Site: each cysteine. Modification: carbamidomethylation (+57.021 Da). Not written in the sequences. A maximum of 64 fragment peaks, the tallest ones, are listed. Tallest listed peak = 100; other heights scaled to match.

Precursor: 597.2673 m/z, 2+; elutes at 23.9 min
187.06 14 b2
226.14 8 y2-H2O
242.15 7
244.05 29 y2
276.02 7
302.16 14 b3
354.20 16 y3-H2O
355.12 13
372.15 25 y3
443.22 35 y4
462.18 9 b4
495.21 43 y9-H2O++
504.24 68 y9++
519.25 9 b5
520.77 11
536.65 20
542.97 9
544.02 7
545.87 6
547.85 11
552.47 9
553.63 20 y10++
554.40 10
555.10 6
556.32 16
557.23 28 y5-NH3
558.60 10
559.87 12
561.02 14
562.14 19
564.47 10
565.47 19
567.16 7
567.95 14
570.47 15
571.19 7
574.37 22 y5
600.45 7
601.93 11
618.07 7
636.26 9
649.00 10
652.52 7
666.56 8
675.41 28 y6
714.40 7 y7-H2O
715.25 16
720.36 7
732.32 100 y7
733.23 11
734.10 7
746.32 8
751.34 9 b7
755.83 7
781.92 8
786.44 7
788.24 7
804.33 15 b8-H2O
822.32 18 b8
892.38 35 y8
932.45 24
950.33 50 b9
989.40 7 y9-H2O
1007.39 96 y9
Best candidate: SVN[Deamidated]CGTMAQPK
ID confidence: 99%
Other possibilities: none
PTMs: deamidation on N3 | Formula: C47H80N14O18S2 | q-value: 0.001 | Protein's organism: Mus musculus | Measured neutral mass: 1192.520 Da | Order taken from the database: P10-K11

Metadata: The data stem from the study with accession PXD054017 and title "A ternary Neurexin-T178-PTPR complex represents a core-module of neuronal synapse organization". Species in the dataset: Mus musculus and Rattus norvegicus. Recorded for this sample: material: brain membrane fraction; treatment: affinity purification with anti-TAFA2; method: Orbitrap Elite, CID top10. The digest was prepared with trypsin. Note that fragmentation was by CID. Fragment masses are of low resolution, good to about 0.5 m/z.